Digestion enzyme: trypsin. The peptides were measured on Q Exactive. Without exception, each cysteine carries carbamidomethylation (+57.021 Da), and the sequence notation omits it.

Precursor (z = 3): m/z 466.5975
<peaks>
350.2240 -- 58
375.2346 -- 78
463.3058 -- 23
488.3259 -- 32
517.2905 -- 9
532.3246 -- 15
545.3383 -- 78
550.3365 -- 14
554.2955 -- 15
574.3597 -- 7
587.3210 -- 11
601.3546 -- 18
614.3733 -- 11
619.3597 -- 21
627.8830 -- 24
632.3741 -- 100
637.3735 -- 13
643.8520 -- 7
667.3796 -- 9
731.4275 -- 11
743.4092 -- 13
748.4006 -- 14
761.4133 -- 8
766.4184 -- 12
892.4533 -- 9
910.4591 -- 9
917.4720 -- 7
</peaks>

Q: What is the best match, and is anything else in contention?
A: VHLISSESGLTVR
Posterior probability: 98%

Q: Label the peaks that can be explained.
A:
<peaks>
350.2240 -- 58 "b3"
375.2346 -- 78 "y3"
463.3058 -- 23 "b4"
488.3259 -- 32 "y4"
517.2905 -- 9 "?"
532.3246 -- 15 "b5-H2O"
545.3383 -- 78 "y5"
550.3365 -- 14 "b5"
554.2955 -- 15 "?"
574.3597 -- 7 "?"
587.3210 -- 11 "?"
601.3546 -- 18 "?"
614.3733 -- 11 "y6-H2O"
619.3597 -- 21 "b6-H2O"
627.8830 -- 24 "?"
632.3741 -- 100 "y6"
637.3735 -- 13 "b6"
643.8520 -- 7 "?"
667.3796 -- 9 "?"
731.4275 -- 11 "?"
743.4092 -- 13 "y7-H2O"
748.4006 -- 14 "b7-H2O"
761.4133 -- 8 "y7"
766.4184 -- 12 "b7"
892.4533 -- 9 "b9-H2O"
910.4591 -- 9 "b9"
917.4720 -- 7 "y9-H2O"
</peaks>

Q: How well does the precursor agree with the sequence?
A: Theoretical m/z 466.5964; mass error +2.3 ppm.

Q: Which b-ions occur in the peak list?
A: b3, b4, b5, b6, b7 and b9.